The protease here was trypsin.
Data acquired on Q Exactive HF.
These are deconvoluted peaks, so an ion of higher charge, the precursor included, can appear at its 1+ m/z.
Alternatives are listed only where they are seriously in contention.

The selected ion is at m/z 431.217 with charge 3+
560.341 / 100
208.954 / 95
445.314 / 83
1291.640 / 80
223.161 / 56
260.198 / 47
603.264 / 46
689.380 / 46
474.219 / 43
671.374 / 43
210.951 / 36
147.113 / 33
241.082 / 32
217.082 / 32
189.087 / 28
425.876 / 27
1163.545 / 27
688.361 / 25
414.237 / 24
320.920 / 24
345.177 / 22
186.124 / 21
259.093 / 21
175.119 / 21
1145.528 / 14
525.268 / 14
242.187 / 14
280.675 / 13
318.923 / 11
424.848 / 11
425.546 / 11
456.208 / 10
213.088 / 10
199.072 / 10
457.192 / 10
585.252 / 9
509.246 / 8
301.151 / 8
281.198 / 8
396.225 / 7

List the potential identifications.
KSEEEEDGKLK (0.99)

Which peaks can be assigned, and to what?
147.113: y1 | 186.124: int GK | 189.087: int SE-28 | 199.072: int SE-18 | 217.082: int SE | 223.161: y4^2 | 241.082: int EE-18 | 242.187: y2-18 | 259.093: int EE | 260.198: y2 | 280.675: y5^2 | 301.151: int DGK | 345.177: b3 | 414.237: int DGKL | 425.546: precursor-17^3 | 445.314: y4 | 456.208: b4-18 | 457.192: b4-17 | 474.219: b4 | 560.341: y5 | 585.252: b5-18 | 603.264: b5 | 671.374: y6-18 | 689.380: y6 | 1145.528: b10 | 1163.545: y10 | 1291.640: precursor

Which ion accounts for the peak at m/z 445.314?
What appears at m/z 445.314 is y4, namely the last 4 residues (GKLK), charge 1+.

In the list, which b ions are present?
b3, b4, b5 and b10.